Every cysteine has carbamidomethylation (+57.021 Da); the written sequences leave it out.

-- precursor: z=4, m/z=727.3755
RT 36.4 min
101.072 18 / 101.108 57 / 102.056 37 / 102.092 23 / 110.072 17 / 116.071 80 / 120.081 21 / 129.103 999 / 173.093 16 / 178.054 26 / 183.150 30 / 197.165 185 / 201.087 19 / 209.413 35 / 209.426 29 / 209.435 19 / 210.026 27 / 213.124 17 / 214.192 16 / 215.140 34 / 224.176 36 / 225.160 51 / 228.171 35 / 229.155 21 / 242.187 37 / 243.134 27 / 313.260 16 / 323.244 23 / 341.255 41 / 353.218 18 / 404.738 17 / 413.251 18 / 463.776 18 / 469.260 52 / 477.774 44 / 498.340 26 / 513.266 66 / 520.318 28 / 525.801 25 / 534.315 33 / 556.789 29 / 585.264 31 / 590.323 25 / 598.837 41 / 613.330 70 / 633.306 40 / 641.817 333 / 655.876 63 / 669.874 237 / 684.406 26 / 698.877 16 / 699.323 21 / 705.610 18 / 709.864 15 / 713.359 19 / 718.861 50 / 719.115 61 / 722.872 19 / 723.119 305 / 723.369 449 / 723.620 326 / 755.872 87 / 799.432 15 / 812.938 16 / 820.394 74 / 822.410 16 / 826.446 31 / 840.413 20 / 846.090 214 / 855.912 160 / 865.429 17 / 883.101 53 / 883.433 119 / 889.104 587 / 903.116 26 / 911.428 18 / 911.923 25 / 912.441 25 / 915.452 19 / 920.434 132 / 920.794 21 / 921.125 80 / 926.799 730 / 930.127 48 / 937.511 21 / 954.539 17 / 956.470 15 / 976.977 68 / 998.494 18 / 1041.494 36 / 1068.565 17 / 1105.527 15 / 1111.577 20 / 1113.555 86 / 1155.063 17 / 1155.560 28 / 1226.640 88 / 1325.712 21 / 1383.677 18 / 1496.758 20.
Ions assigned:
y5: 585.264
y8^2 +QRR: 513.266
y10^2 +QE: 641.817
y12^2 +LD: 755.872
y13^2 +E: 820.394
y14^2 +A: 855.912
y15^2 +E: 920.434
y16^2 +L: 976.977
y17^2 +E: 1041.494
y18^2 +Q: 1105.527
y19^2 +V: 1155.063
y20^3 +R: 822.410
y21^3 +A: 846.090
y22^3 +E: 889.104
y23^3 +L: 926.799
b2 +KL: 242.187
b7^2: 413.251
b8 +E: 954.539
b8^2: 477.774
b9^2 +L: 534.315
b10^2 +E: 598.837
b12^2 +AE: 698.877
b14^2 +LD: 812.938
y2-18: 173.093
y10-17^2: 633.306
y15-18^2: 911.428
y15-17^2: 911.923
b2-18: 224.176
b2-17: 225.160
b3-18: 353.218
b4-17^2: 213.124
b7-17^2: 404.738
b8-17: 937.511
b8-17^2: 469.260
b9-17^2: 525.801
b10-17^2: 590.323
a1: 101.108
a2: 214.192
prec-18^4: 722.872
prec-17^4: 723.119
internal EA: 201.087
internal LE-28: 215.140
internal LE: 243.134
imm(Q): 101.072
imm(E): 102.056
imm(H): 110.072
prec-17^4 13C: 723.369
prec-17^4 13C2: 723.620
y19^2 13C: 1155.560
Suggested sequence: KLEARVQELEAELDQEQRRHQETA (almost certain, 99%)
Chemical formula: C120H200N40O44 | Precursor error: +3.0 ppm | Matched intensity: 59% | Bonds covered: 15 of 23 | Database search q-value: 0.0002 | Observed mass: 2905.473 Da | Order not shown by the fragments: L13-D14, Q15-E16, Q17-R19, H20-A24

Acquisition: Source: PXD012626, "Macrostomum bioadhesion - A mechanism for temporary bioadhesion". Sample from Macrostomum lignano. The sample: strain: DV1; material: tail tissue; extract: deglycosylated. Enzymatic digestion was performed using Lys-N. Precursors were fragmented using HCD; instrument: Q Exactive.